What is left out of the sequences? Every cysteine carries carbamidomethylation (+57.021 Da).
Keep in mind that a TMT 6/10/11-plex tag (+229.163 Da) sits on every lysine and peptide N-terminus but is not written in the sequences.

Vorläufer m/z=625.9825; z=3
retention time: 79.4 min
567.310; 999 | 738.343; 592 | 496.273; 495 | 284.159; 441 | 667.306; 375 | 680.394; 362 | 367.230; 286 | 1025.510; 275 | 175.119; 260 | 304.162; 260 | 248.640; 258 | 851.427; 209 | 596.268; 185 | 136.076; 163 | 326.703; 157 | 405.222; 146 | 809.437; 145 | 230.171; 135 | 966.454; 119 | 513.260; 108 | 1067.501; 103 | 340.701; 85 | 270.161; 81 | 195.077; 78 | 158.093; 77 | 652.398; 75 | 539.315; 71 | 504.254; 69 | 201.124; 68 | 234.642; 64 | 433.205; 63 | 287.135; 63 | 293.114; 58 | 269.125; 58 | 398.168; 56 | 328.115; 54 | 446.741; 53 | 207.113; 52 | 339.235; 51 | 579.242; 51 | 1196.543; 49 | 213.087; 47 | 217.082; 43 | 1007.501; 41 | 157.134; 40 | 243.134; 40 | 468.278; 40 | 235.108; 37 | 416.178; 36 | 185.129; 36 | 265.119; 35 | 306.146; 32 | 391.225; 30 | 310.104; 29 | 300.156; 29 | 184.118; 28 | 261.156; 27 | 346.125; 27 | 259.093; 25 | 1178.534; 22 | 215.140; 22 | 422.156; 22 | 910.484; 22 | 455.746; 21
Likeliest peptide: HEAIETDIAAYEER
P(correct): 99%
Other candidates: -
Modified residues: only the fixed ones
Explained intensity: 91%
Cleavages seen: 13 of 13
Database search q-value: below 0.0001
From protein: Spectrin beta chain, non-erythrocytic 1 (Sptbn1, Q62261)
Residues: 464-477
Annotation:
567.310,b3
738.343,y6
496.273,b2
284.159,b3++
667.306,y5
680.394,b4
367.230,b1
1025.510,b7
175.119,y1
304.162,y2
248.640,b2++
851.427,y7
596.268,y4
136.076,imm(Y)
405.222,b5++
809.437,b5
230.171,whole tag
966.454,y8
513.260,b7++
1067.501,y9
340.701,b4++
158.093,y1-NH3
652.398,a4
539.315,a3
504.254,b7-H2O++
433.205,y3
287.135,y2-NH3
293.114,internal YE
328.115,internal ETD-H2O
446.741,b6-H2O++
207.113,internal AY-CO
339.235,a1
579.242,y4-NH3
1196.543,y10
217.082,internal TD
1007.501,b7-H2O
157.134,internal AI-CO
243.134,internal IE
468.278,a2
235.108,internal AY
416.178,y3-NH3
185.129,internal AI
265.119,internal YE-CO
306.146,internal AAY
300.156,internal DIA
184.118,b1++
346.125,internal ETD
259.093,internal EE
1178.534,y10-H2O
215.140,internal IE-CO
422.156,internal YEE
910.484,b6
455.746,b6++

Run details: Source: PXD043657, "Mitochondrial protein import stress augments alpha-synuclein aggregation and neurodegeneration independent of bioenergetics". The sample is from Mus musculus. Mouse model of Parkinson disease expressing A53T alpha-synuclein was compared with the same model carrying a mild mitochondrial protein import clogger (Ant1 mutant). Detergent-insoluble fractions of spinal cord were analysed by TMT proteomics to find co-aggregating mitochondrial proteins. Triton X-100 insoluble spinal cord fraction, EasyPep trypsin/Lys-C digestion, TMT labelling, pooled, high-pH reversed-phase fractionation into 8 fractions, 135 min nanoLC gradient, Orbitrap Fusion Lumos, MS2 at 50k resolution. Conditions of this sample: material: spinal cord, Triton X-100 insoluble fraction; extract: 0.5% Triton X-100 insoluble fraction. Proteins were cut into peptides with trypsin. The mass spectrometer used for acquisition was Orbitrap Fusion Lumos.